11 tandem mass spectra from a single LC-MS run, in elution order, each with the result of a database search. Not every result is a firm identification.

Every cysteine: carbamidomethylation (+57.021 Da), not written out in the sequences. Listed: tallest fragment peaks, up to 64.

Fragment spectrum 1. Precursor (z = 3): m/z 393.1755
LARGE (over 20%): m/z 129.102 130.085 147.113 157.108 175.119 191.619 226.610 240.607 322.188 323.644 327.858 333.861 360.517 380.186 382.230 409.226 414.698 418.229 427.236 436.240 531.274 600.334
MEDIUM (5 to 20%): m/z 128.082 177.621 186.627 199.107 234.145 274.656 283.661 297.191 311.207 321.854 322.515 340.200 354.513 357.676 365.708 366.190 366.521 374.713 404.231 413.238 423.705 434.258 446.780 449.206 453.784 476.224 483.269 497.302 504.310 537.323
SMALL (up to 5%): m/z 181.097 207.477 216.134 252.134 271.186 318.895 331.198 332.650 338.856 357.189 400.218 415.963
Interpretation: RRS[Phospho]PS[Phospho]LSSK [medium, 80%] / RRS[Phospho]PSLS[Phospho]SK [very low, 20%]
The fragments leave the site open.
From protein: Serine/arginine repetitive matrix protein 1 (SRRM1, Q8IYB3) | Taxon: Homo sapiens | Observed mass: 1176.505 Da
Assigned peaks for the leading candidate:
y1-H2O 129.102
y1-NH3 130.085
y1 147.113
b2 2+ 157.108
b3-H3PO4 2+ 191.619
y2-H2O 216.134
y2 234.145
b3 2+ 240.607
b5-H3PO4 2+ 323.644
precursor-H3PO4 3+ 360.517
b6-H3PO4 2+ 380.186
b3-H3PO4 382.230
b7-H3PO4 2+ 423.705
y4 434.258
y6-H3PO4 600.334

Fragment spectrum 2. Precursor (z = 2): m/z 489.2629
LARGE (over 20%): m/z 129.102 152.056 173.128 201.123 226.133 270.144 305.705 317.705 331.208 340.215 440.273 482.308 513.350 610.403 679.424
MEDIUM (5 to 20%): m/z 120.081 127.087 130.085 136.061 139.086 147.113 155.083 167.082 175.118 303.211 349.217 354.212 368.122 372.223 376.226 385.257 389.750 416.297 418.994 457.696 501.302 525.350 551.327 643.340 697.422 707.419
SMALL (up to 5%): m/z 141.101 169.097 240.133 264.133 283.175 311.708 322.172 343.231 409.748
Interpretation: TVS[Phospho]PPIRK [high, 99%]
Precursor mass error: +0.6 ppm | Matched intensity: 61% | From protein: LIM domain and actin-binding protein 1 (LIMA1, Q9UHB6) | Taxon: Homo sapiens | Observed mass: 976.511 Da
Assigned peaks:
y1-H2O 129.102
y1-NH3 130.085
y1 147.113
a2 173.128
b2 201.123
b3-H3PO4 270.144
y2 303.211
y5 2+ 305.705
y6-H3PO4 2+ 340.215
b3 368.122
y7-H3PO4 2+ 389.750
y3 416.297
precursor-H3PO4 2+ 440.273
y4 513.350
y5 610.403
y6-H3PO4 679.424

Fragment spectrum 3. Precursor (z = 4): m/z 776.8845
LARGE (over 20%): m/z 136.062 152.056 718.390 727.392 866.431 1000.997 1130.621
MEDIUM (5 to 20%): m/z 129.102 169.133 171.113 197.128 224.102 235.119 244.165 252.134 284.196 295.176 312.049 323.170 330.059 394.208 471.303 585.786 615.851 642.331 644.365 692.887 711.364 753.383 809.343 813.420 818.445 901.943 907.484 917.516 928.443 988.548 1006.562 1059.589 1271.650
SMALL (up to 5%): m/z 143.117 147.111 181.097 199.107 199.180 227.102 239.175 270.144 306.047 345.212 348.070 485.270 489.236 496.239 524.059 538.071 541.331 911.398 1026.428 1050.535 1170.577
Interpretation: SSVKT[Phospho]PEPVVPTAPEPHPTTSTDQPVTPK [low, 55%] / S[Phospho]SVKTPEPVVPTAPEPHPTTSTDQPVTPK [very low, 20%] / SS[Phospho]VKTPEPVVPTAPEPHPTTSTDQPVTPK [very low, 10%]
The fragments leave the site open.
From protein: Mediator of DNA damage checkpoint protein 1 (MDC1, Q14676) | Taxon: Homo sapiens | Observed mass: 3103.509 Da
Assigned peaks for the leading candidate:
y1-H2O 129.102
y1 147.111
y2 244.165
internal PTA-H2O 252.134
internal PTA 270.144
y3 345.212
b5-H3PO4 485.270
internal PTAPE 496.239
y5 541.331
b7-H3PO4 711.364
y14 2+ 753.383
b7 809.343
y16 2+ 866.431
y17 2+ 901.943
b9-H3PO4 907.484
y19 2+ 1000.997
b10-H3PO4 1006.562
y20 2+ 1050.535
y12 1271.650

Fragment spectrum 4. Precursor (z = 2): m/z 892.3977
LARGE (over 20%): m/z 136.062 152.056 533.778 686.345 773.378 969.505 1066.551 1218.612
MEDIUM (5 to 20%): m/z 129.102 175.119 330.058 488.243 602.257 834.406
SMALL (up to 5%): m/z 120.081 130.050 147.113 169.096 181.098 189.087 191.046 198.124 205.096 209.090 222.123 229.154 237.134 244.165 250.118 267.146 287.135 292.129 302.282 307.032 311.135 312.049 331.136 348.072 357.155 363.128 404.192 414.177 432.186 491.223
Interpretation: FGST[Phospho]GSTPPVSPTPSER [very low, 35%] / FGSTGS[Phospho]TPPVSPTPSER [very low, 30%] / FGSTGST[Phospho]PPVSPTPSER [very low, 30%]
The fragments leave the site open.
From protein: Myocardin-related transcription factor A (MRTFA, Q969V6) | Taxon: Homo sapiens | Observed mass: 1782.781 Da
Assigned peaks for the leading candidate:
Imm-F 120.081
y1 175.119
internal ST 189.087
b2 205.096
y2-NH3 287.135
b3 292.129
b5-H3PO4 432.186
y4 488.243
y10 2+ 533.778
y6 686.345
y7 773.378
y9 969.505
y10 1066.551

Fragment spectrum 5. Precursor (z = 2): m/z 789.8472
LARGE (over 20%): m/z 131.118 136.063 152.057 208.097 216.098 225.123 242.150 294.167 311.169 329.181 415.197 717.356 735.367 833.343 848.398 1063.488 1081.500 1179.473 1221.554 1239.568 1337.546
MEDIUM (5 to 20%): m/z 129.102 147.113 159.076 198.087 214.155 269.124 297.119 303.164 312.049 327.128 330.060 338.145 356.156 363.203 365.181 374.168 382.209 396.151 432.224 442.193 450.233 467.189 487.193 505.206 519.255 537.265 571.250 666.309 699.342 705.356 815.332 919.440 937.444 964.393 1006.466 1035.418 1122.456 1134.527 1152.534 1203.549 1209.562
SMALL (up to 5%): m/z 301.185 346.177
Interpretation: LQSAGSAMPTSSS[Phospho]FK [medium, 75%] / LQSAGSAMPTSS[Phospho]SFK [very low, 15%] / LQSAGSAMPTS[Phospho]SSFK [very low, 5%]
The fragments leave the site open.
From protein: Centrosomal protein of 170 kDa (CEP170, Q5SW79) | Taxon: Homo sapiens | Observed mass: 1577.680 Da
Assigned peaks for the leading candidate:
y1-H2O 129.102
y1 147.113
internal SA 159.076
internal QS-H2O 198.087
a2 214.155
internal QS 216.098
b2-NH3 225.123
b2 242.150
a3 301.185
b3-H2O 311.169
b3 329.181
y3-H3PO4 363.203
b4-H2O 382.209
y4-H3PO4 450.233
y5-H3PO4 537.265
y7-H3PO4 735.367
y7-H2O 815.332
y7 833.343
y9-H3PO4 937.444
y9 1035.418
y11-H3PO4 1081.500
y10 1122.456
y12-H3PO4 1152.534
y11 1179.473
y13-H3PO4 1239.568
y13 1337.546

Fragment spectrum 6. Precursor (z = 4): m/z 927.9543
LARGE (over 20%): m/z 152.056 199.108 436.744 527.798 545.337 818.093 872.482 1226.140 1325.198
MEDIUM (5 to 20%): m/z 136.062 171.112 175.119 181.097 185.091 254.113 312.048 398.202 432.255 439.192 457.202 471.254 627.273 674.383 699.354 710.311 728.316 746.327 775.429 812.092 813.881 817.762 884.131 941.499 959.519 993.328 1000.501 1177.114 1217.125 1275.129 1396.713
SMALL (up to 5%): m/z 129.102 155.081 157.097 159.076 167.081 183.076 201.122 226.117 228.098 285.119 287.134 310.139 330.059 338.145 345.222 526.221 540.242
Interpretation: GGASTTSTTPTPTPSSTSTSRPVPTAQLS[Phospho]PTEISAVR [medium, 75%]
Observed mass: 3707.788 Da
Assigned peaks:
internal PS-CO 157.097
internal AS 159.076
internal PS-H2O 167.081
internal AV 171.112
y1 175.119
internal TP-H2O 181.097
internal PS 185.091
internal TP 199.108
internal IS 201.122
y3 345.222
internal PTAQ 398.202
y4 432.255
y8 2+ 436.744
b6-H2O 457.202
y9-H3PO4 2+ 471.254
y10-H3PO4 2+ 527.798
y5 545.337
y6 674.383
b9-H2O 746.327
y7 775.429
y8 872.482
y9-H3PO4 941.499
y24-H3PO4 2+ 1226.140
y24 2+ 1275.129
y26-H3PO4 2+ 1325.198

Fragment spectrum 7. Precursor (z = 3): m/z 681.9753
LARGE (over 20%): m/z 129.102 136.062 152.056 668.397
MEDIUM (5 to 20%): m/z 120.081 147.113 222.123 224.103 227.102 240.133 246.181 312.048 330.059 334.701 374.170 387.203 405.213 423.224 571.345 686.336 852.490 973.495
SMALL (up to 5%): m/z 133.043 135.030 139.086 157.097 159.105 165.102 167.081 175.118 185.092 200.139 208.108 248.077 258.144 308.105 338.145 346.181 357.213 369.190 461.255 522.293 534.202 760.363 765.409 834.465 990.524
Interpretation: EKFPEFCSS[Phospho]PSPPVEVK [fairly high, 95%]
Precursor mass error: -1.0 ppm | Matched intensity: 46% | From protein: Integrator complex subunit 3 (INTS3, Q68E01) | Taxon: Homo sapiens | Observed mass: 2042.904 Da
Assigned peaks:
Imm-F 120.081
y1-H2O 129.102
Imm-C(cam) 133.043
y1 147.113
b2-H2O 240.133
y2 246.181
b2 258.144
y6 2+ 334.701
y3-H2O 357.213
internal FPE 374.170
b3-H2O 387.203
b3 405.213
internal PPVE 423.224
y9-H3PO4 2+ 461.255
internal PPVEV 522.293
internal PEFC 534.202
y5 571.345
y6 668.397
b6-H2O 760.363
y8-H2O 834.465
y8 852.490

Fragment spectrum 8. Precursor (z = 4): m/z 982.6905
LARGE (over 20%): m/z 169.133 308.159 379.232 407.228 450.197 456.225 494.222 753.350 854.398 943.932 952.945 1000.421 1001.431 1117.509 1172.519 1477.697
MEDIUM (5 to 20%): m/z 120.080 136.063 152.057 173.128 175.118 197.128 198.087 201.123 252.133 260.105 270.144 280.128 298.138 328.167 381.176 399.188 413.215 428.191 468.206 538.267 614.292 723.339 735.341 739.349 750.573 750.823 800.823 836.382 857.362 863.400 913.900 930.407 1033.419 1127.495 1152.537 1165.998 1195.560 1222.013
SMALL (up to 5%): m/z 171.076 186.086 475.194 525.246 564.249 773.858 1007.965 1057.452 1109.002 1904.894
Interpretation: [Gln->pyro-Glu]-QVPVMQGTGMQGASIQGGSQPGGFS[Phospho]PGQNQVTPQDHEK [fairly high, 90%]
Precursor mass error: -0.6 ppm | Matched intensity: 57% | From protein: Cleavage stimulation factor subunit 2 (CSTF2, P33240) | Taxon: Homo sapiens | Observed mass: 3926.733 Da
Assigned peaks:
Imm-F 120.080
internal VP-CO 169.133
internal SI-CO 173.128
internal QG 186.086
internal VP 197.128
internal SI 201.123
internal MQ 260.105
b3 308.159
internal PVM 328.167
a4 379.232
b4 407.228
y3 413.215
internal PVMQ 456.225
b5 538.267
internal PVMQGT 614.292
b7 723.339
y6-H2O 735.341
y13 2+ 739.349
y6 753.350
y14-H3PO4 2+ 773.858
y7-H2O 836.382
y7 854.398
b9-H2O 863.400
y18-H3PO4 2+ 952.945
y19-NH3 2+ 1057.452
y22-H3PO4 2+ 1117.509
y10 1195.560
y23-NH3 2+ 1222.013
y13 1477.697
y18-H3PO4 1904.894

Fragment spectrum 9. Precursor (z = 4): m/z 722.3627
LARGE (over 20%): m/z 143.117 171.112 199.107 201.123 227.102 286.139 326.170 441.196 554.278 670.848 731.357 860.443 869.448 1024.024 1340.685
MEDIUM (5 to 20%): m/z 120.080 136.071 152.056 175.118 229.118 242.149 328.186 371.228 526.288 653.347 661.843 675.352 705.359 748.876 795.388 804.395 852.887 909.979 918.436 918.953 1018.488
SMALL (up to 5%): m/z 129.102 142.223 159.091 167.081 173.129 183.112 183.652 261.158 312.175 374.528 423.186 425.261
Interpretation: GLDIPEVDLVIQSS[Phospho]PPKDVESYIHR [high, 98%]
Precursor mass error: +0.2 ppm | Matched intensity: 75% | From protein: Nucleolar RNA helicase 2 (DDX21, Q9NR30) | Taxon: Homo sapiens | Observed mass: 2885.422 Da
Assigned peaks:
a2 143.117
b2 171.112
y1 175.118
internal PE-CO 199.107
internal LD-CO 201.123
internal PE 227.102
internal LD 229.118
internal IQ 242.149
b3 286.139
y2 312.175
internal DIP 326.170
internal VDL 328.186
y3 425.261
internal PEVD 441.196
internal PEVDL 554.278
internal PEVDLV 653.347
y11-H2O 2+ 661.843
y11 2+ 670.848
y5 675.352
y12-H3PO4 2+ 705.359
y13-H3PO4 2+ 748.876
y6 804.395
y14-H2O 2+ 852.887
y15-H3PO4 2+ 869.448
y15 2+ 918.436
y8 1018.488
y11 1340.685

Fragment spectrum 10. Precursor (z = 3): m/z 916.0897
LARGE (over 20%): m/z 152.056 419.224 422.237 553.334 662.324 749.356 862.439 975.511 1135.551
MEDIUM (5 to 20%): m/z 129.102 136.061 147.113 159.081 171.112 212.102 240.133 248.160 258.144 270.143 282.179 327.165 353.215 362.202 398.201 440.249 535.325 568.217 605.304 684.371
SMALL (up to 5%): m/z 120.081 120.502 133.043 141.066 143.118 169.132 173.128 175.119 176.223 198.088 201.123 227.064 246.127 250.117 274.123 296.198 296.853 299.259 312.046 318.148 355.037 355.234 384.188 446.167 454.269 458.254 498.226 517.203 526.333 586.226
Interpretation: VASISLPTSCAS[Phospho]AGTQCLISGWGNTK [very low, 35%] / VASISLPTSCASAGT[Phospho]QCLISGWGNTK [very low, 20%] / VASISLPTS[Phospho]CASAGTQCLISGWGNTK [very low, 20%] / VASIS[Phospho]LPTSCASAGTQCLISGWGNTK [very low, 10%]
The fragments leave the site open.
From protein: Serine protease 1 (PRSS1, P00760) | Taxon: Bos taurus | Observed mass: 2745.247 Da
Assigned peaks for the leading candidate:
y1-H2O 129.102
Imm-C(cam) 133.043
a2 143.118
y1 147.113
b2 171.112
internal SI-CO 173.128
internal SI 201.123
b3-H2O 240.133
internal CL-CO 246.127
y2 248.160
b3 258.144
internal CL 274.123
b4-H2O 353.215
y3 362.202
y4 419.224
b5-H2O 440.249
internal PTSC 446.167
b5 458.254
internal PTSCA 517.203
b6-H2O 553.334
y5 605.304
y6 662.324
y7 749.356
y8 862.439
y10 1135.551

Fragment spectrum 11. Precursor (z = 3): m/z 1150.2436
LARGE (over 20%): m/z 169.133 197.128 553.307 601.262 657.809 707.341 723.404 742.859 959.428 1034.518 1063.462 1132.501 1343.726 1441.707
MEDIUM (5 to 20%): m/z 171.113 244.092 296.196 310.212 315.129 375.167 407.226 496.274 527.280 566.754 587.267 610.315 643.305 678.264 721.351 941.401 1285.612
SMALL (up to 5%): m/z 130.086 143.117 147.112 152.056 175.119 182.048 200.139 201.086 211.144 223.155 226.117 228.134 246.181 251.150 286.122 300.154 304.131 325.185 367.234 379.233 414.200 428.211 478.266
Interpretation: ATMAQNENVVVQPVVAENIPVIPLSDS[Phospho]PPPSR [medium, 75%] / ATMAQNENVVVQPVVAENIPVIPLS[Phospho]DSPPPSR [very low, 15%]
The fragments leave the site open.
From protein: NK-tumor recognition protein (NKTR, P30414) | Taxon: Homo sapiens | Observed mass: 3447.709 Da
Assigned peaks for the leading candidate:
internal VA-CO 143.117
internal PV-CO 169.133
internal VA 171.113
y1 175.119
internal PV 197.128
internal VQ-CO 200.139
internal AE 201.086
internal IP 211.144
internal QP 226.117
internal VQ 228.134
internal NE 244.092
b3-H2O 286.122
internal PVV 296.196
internal VAE 300.154
b3 304.131
internal IPV 310.212
internal AEN 315.129
internal VQP 325.185
internal PVVA 367.234
b4 375.167
internal VAEN 414.200
internal AENI 428.211
internal PVVAE 496.274
y5 553.307
y10 2+ 566.754
internal PVVAEN 610.315
y13 2+ 721.351
b9-H2O 941.401
b9 959.428
y10-H3PO4 1034.518
y10 1132.501
b12 1285.612
y13-H3PO4 1343.726
y13 1441.707

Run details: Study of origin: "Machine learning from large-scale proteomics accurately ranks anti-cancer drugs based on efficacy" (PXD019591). The sample under study is from Homo sapiens. Proteins were subjected to digestion with trypsin. Measurements were performed with Q Exactive Plus as the instrument.